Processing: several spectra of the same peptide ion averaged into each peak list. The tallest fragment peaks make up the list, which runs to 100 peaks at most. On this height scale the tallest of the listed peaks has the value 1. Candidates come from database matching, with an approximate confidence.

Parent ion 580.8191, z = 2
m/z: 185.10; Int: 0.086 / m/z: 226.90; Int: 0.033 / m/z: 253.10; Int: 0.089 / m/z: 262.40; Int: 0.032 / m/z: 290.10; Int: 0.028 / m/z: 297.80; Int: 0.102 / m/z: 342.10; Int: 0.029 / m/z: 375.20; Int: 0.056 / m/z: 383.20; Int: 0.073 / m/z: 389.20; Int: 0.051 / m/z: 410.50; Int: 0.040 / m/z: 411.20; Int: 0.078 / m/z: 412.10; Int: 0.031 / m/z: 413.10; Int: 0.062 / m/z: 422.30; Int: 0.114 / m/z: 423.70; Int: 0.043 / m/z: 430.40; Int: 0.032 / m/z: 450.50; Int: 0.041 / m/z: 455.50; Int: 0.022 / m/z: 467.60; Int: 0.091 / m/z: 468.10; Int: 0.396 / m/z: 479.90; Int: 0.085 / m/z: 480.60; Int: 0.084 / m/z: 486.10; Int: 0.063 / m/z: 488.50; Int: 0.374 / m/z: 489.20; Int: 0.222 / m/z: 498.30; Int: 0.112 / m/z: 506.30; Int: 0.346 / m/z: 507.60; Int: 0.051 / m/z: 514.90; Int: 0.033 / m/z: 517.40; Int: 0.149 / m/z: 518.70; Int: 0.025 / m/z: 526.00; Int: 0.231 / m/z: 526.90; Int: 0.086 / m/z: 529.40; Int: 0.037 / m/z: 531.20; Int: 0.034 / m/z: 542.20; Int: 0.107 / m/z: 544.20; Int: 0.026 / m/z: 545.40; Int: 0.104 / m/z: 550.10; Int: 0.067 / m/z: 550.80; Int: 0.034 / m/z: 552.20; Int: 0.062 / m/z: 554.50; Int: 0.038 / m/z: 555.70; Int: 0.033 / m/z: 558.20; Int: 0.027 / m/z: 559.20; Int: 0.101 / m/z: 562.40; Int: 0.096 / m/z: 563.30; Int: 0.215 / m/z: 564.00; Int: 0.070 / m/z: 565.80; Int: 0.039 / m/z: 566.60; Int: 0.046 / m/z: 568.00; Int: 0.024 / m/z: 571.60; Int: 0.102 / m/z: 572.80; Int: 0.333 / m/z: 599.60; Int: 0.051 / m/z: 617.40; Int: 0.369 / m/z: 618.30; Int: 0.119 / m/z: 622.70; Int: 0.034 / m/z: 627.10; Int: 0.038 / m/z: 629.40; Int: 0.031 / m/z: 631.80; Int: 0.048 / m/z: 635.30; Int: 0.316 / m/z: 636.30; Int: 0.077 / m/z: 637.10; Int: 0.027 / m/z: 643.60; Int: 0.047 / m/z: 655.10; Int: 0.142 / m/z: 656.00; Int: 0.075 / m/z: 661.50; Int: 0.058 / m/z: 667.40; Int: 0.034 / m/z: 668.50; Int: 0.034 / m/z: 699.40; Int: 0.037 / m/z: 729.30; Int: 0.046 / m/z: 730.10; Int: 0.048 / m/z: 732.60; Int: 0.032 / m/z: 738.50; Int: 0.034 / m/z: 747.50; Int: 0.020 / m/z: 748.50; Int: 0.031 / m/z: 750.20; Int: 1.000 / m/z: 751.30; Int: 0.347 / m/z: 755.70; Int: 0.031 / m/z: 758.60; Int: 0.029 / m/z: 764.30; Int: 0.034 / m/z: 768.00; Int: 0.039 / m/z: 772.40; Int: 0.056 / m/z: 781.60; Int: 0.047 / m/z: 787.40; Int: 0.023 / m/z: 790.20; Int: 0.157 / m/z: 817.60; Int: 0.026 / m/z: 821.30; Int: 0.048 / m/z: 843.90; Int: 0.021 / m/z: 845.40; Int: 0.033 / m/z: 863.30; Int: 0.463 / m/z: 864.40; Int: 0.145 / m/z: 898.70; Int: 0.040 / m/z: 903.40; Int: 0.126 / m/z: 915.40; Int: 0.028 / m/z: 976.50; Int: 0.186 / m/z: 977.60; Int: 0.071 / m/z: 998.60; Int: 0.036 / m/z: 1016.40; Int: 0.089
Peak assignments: 506.30 y4, 635.30 y5 +E, 750.20 y6 +D, 863.30 y7 +L, 976.50 y8 +L, 488.50 y8^2, 545.40 y9^2 +L, 185.10 b2 +AL, 411.20 b4 +LL, 526.00 b5 +D, 655.10 b6 +E, 383.20 a4, 571.60 parent-18^2, 572.80 parent-17^2, 526.90 b5+i, 636.30 y5+i, 656.00 b6+i, 751.30 y6+i, 864.40 y7+i, 977.60 y8+i
Peptide call: ALLLDEPFSR
Confidence: 0.99
Modified residues: none; Explained intensity: 47%; Protein match: Uncharacterized ABC transporter ATP-binding protein YnjD (ynjD, P76909); Species: Escherichia coli; Residues the ladder does not order: P7-R10

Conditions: The material is from Escherichia coli. Tandem mass spectra were obtained by CID. The fragment scans are low resolution (about ±0.5 m/z).